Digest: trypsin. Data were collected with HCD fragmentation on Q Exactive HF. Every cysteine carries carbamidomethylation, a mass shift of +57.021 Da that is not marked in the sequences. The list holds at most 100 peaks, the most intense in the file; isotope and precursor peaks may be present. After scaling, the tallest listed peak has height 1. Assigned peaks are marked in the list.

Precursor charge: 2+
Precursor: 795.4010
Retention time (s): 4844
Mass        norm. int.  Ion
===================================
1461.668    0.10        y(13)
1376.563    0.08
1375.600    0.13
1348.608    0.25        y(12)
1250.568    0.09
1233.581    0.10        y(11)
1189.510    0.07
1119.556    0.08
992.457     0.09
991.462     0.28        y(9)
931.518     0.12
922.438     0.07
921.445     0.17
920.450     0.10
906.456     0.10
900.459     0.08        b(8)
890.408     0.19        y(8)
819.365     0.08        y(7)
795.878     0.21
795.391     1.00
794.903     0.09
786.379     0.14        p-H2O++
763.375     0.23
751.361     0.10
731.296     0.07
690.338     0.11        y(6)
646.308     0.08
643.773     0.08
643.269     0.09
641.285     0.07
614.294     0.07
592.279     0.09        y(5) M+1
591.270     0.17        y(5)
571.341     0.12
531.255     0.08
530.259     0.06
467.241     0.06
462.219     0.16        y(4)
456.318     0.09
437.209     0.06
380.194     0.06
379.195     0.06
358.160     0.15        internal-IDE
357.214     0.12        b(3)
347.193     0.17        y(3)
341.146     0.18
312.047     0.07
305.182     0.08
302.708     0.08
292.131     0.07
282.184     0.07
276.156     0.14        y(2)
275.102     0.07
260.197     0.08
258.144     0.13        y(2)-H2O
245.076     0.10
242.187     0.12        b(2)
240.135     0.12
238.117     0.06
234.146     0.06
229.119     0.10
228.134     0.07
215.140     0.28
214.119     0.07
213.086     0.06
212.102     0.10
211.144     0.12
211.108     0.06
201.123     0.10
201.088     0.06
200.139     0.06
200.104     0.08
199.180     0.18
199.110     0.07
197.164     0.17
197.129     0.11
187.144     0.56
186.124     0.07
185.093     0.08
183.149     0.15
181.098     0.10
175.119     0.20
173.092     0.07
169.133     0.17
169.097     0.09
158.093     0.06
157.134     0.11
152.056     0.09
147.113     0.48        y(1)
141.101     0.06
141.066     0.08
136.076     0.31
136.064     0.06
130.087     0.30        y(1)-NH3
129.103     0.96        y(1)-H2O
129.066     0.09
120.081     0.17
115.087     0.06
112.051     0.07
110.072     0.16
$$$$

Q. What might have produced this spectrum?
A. KIDEITAEVEDAEK (prob. 99%)

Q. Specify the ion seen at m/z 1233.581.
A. The signal at m/z 1233.581 corresponds to y(11), namely the last 11 residues (EITAEVEDAEK), charge 1+.